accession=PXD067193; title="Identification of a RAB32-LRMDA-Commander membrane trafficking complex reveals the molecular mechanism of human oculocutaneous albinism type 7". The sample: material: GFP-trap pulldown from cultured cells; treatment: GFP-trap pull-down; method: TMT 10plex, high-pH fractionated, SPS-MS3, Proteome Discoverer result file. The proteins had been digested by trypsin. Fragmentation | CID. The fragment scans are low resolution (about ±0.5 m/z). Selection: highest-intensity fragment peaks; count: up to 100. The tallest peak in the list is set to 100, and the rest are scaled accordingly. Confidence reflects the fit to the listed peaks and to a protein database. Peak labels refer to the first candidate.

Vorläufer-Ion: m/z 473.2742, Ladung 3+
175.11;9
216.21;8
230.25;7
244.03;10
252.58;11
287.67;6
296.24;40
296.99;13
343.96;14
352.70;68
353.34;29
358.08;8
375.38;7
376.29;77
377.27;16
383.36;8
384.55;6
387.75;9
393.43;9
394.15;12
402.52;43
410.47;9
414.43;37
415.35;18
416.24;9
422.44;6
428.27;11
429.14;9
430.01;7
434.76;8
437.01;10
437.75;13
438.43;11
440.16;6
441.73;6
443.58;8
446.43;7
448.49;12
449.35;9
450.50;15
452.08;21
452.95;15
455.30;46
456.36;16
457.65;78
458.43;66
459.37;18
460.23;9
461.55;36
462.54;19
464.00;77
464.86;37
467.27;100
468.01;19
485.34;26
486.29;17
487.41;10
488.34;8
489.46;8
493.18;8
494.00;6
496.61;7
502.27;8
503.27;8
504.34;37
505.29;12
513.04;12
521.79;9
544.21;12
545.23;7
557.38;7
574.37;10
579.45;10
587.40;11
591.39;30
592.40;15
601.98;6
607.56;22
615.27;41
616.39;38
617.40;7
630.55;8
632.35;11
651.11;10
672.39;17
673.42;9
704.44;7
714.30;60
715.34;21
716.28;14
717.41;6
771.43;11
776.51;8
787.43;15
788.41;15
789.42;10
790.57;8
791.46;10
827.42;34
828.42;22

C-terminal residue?
It is lysine (K).

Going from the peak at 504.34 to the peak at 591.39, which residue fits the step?
The gap comes to 87.05. The residue that fits is serine (S), residue mass 87.03.

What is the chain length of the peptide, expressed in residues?
Peptide length = 11 residues.

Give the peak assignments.
376.29 is y1 | 504.34 is y2 | 591.39 is y3 | 296.24 is y3(2+) | 704.44 is y4 | 352.70 is y4(2+) | 402.52 is y5(2+) | 437.75 is y6(2+) | 502.27 is y7(2+) | 544.21 is b5 | 615.27 is b6 | 714.30 is b7 | 827.42 is b8 | 414.43 is b8(2+) | 457.65 is b9(2+) | 521.79 is b10(2+) | 574.37 is y3-NH3 | 467.27 is parent-H2O(3+) | 377.27 is y1+i | 505.29 is y2+i | 592.40 is y3+i | 715.34 is b7+i | 828.42 is b8+i

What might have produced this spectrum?
VSEVEAVLSQK[TMT6plex] [99%]

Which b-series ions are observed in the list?
b5, b6, b7, b8, b9 and b10.

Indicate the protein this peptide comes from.
Citron Rho-interacting kinase (CIT, O14578), residues 479 to 489.

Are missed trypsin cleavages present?
No, none.

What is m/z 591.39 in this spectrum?
The m/z 591.39 peak is y3, meaning the last 3 residues (SQK), charge 1+.